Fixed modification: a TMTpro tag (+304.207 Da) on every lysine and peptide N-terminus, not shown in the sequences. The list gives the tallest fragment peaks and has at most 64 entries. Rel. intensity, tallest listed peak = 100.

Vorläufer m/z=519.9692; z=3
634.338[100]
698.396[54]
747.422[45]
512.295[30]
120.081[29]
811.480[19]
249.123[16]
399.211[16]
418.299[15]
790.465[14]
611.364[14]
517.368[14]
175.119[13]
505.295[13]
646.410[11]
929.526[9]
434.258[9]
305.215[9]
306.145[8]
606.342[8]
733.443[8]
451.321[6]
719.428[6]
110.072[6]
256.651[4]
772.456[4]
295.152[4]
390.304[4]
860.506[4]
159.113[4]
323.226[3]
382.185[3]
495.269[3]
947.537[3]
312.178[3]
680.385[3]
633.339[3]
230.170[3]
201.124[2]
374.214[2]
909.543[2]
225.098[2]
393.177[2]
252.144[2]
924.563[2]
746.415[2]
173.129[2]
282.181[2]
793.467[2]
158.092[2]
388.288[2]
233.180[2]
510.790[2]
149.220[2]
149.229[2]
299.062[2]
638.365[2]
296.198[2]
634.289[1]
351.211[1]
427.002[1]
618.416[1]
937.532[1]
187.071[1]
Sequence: EAEILSVLSHR 99%
Chemical formula: C62[13C]7H117N17[15N]2O21
Error: +0.7 ppm
Bonds covered: 10 of 10
Protein: Mitogen-activated protein kinase kinase kinase 20 (Map3k20, Q9ESL4)
Protein positions: 53-63
Precursor neutral mass: 1556.886 Da
Fragment ions:
- 175.119: y1
- 312.178: y2
- 399.211: y3
- 512.295: y4
- 256.651: y4++
- 611.364: y5
- 698.396: y6
- 811.480: y7
- 924.563: y8
- 434.258: b1
- 505.295: b2
- 634.338: b3
- 747.422: b4
- 860.506: b5
- 947.537: b6
- 158.092: y1-NH3
- 295.152: y2-NH3
- 382.185: y3-NH3
- 495.269: y4-NH3
- 680.385: y6-H2O
- 793.467: y7-H2O
- 929.526: b6-H2O
- 606.342: a3
- 719.428: a4
- 173.129: internal LS-CO
- 201.124: internal LS
- 225.098: internal SH
- 110.072: immonium H
- 305.215: intact tag

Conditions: Derived from Mus musculus. Protease used: trypsin. What were the spectra measured on? Orbitrap Fusion Lumos.